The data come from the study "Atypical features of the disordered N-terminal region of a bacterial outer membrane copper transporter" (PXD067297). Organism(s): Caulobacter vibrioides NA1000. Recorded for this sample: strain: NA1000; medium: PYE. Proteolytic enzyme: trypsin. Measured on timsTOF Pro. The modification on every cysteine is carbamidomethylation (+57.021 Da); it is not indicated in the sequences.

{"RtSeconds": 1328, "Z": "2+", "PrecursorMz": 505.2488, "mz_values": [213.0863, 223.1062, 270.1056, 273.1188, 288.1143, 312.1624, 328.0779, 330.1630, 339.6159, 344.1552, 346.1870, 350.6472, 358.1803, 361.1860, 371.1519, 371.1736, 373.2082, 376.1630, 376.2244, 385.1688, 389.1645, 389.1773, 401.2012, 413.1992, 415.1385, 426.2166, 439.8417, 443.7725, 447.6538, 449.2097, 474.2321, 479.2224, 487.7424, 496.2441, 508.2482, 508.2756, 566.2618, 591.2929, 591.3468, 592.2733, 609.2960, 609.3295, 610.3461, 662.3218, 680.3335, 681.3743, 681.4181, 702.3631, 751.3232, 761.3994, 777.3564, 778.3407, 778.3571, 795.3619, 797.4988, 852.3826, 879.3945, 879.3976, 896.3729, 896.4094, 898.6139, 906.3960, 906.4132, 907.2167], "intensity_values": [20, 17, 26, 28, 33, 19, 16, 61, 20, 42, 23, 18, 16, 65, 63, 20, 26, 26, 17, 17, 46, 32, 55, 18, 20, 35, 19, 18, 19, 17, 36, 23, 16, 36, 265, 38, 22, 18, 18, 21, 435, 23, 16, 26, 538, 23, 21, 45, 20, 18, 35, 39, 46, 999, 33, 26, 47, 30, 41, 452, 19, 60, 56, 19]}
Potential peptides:
1. LTDATFADR (prob. 99%)
Theoretical neutral mass: 1008.4876 Da | Bonds covered: 6 of 8 | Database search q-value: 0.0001 | Protein match: Acetylornithine aminotransferase 1 (argD1, Q9AAL3) | Protein positions: 80-88 | Species: Caulobacter vibrioides | Order taken from the database: A7-R9
Labelled peaks: 273.1188 [y2-NH3] | 330.1630 [b3] | 344.1552 [y3-NH3] | 361.1860 [y3] | 373.2082 [a4] | 389.1645 [internal TDAT] | 389.1773 [y7-H2O^2] | 401.2012 [b4] | 496.2441 [prec-H2O^2] | 508.2482 [y4] | 591.2929 [y5-H2O] | 592.2733 [y5-NH3] | 609.2960 [y5] | 662.3218 [y6-H2O] | 680.3335 [y6] | 777.3564 [y7-H2O] | 778.3407 [y7-NH3] | 795.3619 [y7] | 896.4094 [y8]